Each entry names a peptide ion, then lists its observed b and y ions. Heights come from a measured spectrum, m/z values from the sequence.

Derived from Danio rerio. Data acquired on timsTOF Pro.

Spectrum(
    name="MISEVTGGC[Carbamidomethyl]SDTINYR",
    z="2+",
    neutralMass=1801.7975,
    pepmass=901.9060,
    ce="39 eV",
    ions=[(245.13, 154, "b2"), (332.16, 983, "b3"), (338.18, 400, "y2"), (452.23, 661, "y3"), (461.21, 476, "b4"), (560.27, 384, "b5"), (565.31, 369, "y4"), (661.32, 845, "b6"), (666.36, 569, "y5"), (718.34, 400, "b7"), (775.37, 154, "b8"), (781.38, 292, "y6"), (868.42, 138, "y7"), (935.40, 384, "b9"), (1028.45, 338, "y8"), (1085.47, 569, "y9"), (1142.49, 169, "y10"), (1243.54, 999, "y11"), (1342.61, 169, "y12")]
)

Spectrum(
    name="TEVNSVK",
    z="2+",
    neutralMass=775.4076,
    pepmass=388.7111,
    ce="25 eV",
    ions=[(231.10, 637, "b2"), (246.18, 306, "y2"), (330.17, 242, "b3"), (333.21, 467, "y3"), (447.26, 870, "y4"), (531.24, 177, "b5"), (546.32, 999, "y5"), (675.37, 975, "y6")]
)

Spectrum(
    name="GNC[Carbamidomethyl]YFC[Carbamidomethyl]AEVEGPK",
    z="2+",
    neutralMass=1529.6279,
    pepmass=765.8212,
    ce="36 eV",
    ions=[(244.17, 458, "y2"), (301.19, 999, "y3"), (332.10, 952, "b3"), (430.23, 765, "y4"), (495.17, 439, "b4"), (529.30, 728, "y5"), (642.23, 327, "b5"), (658.34, 439, "y6"), (729.38, 467, "y7"), (802.26, 168, "b6"), (873.30, 364, "b7"), (889.41, 355, "y8"), (1002.34, 187, "b8"), (1036.48, 383, "y9"), (1199.54, 308, "y10")]
)

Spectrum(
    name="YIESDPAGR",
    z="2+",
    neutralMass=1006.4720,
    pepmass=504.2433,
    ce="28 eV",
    ions=[(232.14, 182, "y2"), (277.15, 136, "b2"), (303.18, 180, "y3"), (400.23, 999, "y4"), (406.20, 54, "b3"), (515.26, 64, "y5"), (602.29, 136, "y6"), (608.26, 26, "b5"), (731.33, 221, "y7"), (844.42, 293, "y8")]
)

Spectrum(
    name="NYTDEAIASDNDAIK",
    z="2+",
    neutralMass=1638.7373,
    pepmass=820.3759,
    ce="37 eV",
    ions=[(260.20, 319, "y2"), (278.11, 999, "b2"), (331.23, 64, "y3"), (379.16, 234, "b3"), (446.26, 319, "y4"), (494.19, 893, "b4"), (560.30, 149, "y5"), (623.23, 376, "b5"), (675.33, 234, "y6"), (694.27, 85, "b6"), (762.36, 581, "y7"), (807.35, 177, "b7"), (833.40, 539, "y8"), (878.39, 64, "b8"), (946.48, 333, "y9"), (965.42, 248, "b9"), (1017.52, 305, "y10"), (1146.56, 156, "y11"), (1261.59, 64, "y12"), (1362.64, 205, "y13"), (1380.56, 64, "b13"), (1493.64, 128, "b14")]
)

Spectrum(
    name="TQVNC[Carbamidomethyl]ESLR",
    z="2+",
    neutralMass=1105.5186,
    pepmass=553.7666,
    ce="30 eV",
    ions=[(230.11, 188, "b2"), (288.20, 67, "y2"), (329.18, 179, "b3"), (375.24, 27, "y3"), (443.22, 39, "b4"), (504.28, 188, "y4"), (664.31, 30, "y5"), (778.35, 999, "y6"), (819.33, 100, "b7"), (877.42, 617, "y7"), (1005.48, 115, "y8")]
)

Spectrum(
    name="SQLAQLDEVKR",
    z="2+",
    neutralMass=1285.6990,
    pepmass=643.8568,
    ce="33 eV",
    ions=[(216.10, 349, "b2"), (303.21, 357, "y2"), (329.18, 682, "b3"), (400.22, 587, "b4"), (402.28, 516, "y3"), (528.28, 246, "b5"), (531.32, 999, "y4"), (641.36, 151, "b6"), (646.35, 729, "y5"), (759.44, 872, "y6"), (887.49, 309, "y7"), (958.53, 309, "y8"), (1071.62, 658, "y9"), (1199.67, 71, "y10")]
)

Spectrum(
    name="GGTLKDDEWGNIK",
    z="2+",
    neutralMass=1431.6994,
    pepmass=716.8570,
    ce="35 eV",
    ions=[(260.20, 861, "y2"), (329.18, 678, "b4"), (374.24, 482, "y3"), (431.26, 321, "y4"), (457.28, 425, "b5"), (572.30, 597, "b6"), (617.34, 999, "y5"), (687.33, 276, "b7"), (746.38, 517, "y6"), (816.37, 344, "b8"), (861.41, 310, "y7"), (976.44, 425, "y8"), (1002.45, 218, "b9"), (1059.47, 551, "b10"), (1104.53, 287, "y9"), (1173.52, 218, "b11"), (1286.60, 115, "b12")]
)

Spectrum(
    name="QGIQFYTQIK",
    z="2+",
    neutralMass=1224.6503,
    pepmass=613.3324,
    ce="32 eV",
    ions=[(260.20, 999, "y2"), (299.17, 729, "b3"), (388.26, 365, "y3"), (489.30, 285, "y4"), (652.37, 729, "y5"), (737.36, 602, "b6"), (799.43, 793, "y6"), (838.41, 476, "b7"), (927.49, 840, "y7"), (966.47, 714, "b8")]
)

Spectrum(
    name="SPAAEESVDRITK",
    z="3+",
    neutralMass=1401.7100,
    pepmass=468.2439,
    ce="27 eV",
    ions=[(248.16, 405, "y2"), (256.13, 297, "b3"), (361.24, 234, "y3"), (366.22, 612, "y6^2"), (409.74, 522, "y7^2"), (456.21, 369, "b5"), (474.26, 999, "y8^2"), (517.35, 648, "y4"), (538.78, 594, "y9^2"), (574.30, 504, "y10^2"), (578.29, 387, "b11^2"), (585.25, 837, "b6"), (609.82, 774, "y11^2"), (628.81, 81, "b12^2"), (632.37, 207, "y5"), (658.35, 567, "y12^2"), (731.44, 450, "y6"), (818.47, 558, "y7"), (947.52, 81, "y8"), (1076.56, 162, "y9"), (1147.60, 270, "y10")]
)

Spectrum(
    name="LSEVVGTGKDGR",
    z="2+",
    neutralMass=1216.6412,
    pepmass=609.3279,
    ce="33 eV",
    ions=[(232.14, 149, "y2"), (330.17, 254, "b3"), (347.17, 58, "y3"), (429.23, 150, "b4"), (475.26, 74, "y4"), (528.30, 57, "b5"), (532.28, 127, "y5"), (585.32, 92, "b6"), (633.33, 187, "y6"), (690.35, 999, "y7"), (743.39, 17, "b8"), (789.42, 526, "y8"), (871.49, 22, "b9"), (888.49, 144, "y9"), (986.52, 32, "b10"), (1017.53, 114, "y10"), (1104.56, 17, "y11")]
)

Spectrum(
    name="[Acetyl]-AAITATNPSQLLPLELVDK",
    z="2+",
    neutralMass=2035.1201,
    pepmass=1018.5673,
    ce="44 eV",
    ions=[(262.14, 999, "y2"), (298.18, 455, "b3"), (361.21, 564, "y3"), (399.22, 702, "b4"), (470.26, 247, "b5"), (474.29, 218, "y4"), (571.31, 356, "b6"), (603.33, 267, "y5"), (685.35, 366, "b7"), (782.40, 218, "b8"), (813.47, 742, "y7"), (926.56, 267, "y8"), (1039.64, 89, "y9"), (1110.58, 297, "b11"), (1351.78, 346, "y12")]
)